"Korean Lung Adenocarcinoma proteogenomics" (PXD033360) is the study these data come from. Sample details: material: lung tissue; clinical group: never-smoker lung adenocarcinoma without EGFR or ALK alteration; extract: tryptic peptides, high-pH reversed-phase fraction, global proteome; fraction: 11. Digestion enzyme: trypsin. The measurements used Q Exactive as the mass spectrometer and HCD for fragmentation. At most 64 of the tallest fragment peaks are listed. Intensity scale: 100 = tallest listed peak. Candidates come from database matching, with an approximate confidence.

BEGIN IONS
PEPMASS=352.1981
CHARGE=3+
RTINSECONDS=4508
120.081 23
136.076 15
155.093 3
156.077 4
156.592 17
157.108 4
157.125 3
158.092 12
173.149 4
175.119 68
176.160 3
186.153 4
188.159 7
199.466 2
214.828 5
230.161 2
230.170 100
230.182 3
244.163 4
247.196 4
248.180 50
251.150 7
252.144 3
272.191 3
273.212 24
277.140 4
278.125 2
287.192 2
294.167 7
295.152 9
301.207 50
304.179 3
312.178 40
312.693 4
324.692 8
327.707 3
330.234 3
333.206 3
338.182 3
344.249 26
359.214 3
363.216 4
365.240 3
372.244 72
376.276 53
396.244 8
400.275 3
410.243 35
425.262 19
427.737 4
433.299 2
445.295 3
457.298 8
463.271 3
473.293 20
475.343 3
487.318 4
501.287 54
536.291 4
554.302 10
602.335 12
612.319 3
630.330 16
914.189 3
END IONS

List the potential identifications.
1. [+229.1629]-AAEELHR, probability 99%

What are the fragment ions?
175.12 is y1, 312.18 is y2, 156.59 is y2^2, 425.26 is y3, 554.30 is y4, 301.21 is b1, 372.24 is b2, 501.29 is b3, 630.33 is b4, 157.11 is y1-18, 158.09 is y1-17, 294.17 is y2-18, 295.15 is y2-17, 536.29 is y4-18, 612.32 is b4-18, 273.21 is a1, 344.25 is a2, 473.29 is a3, 602.34 is a4, 251.15 is int. LH, 230.17 is cleaved tag

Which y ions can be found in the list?
y1, y2, y3 and y4.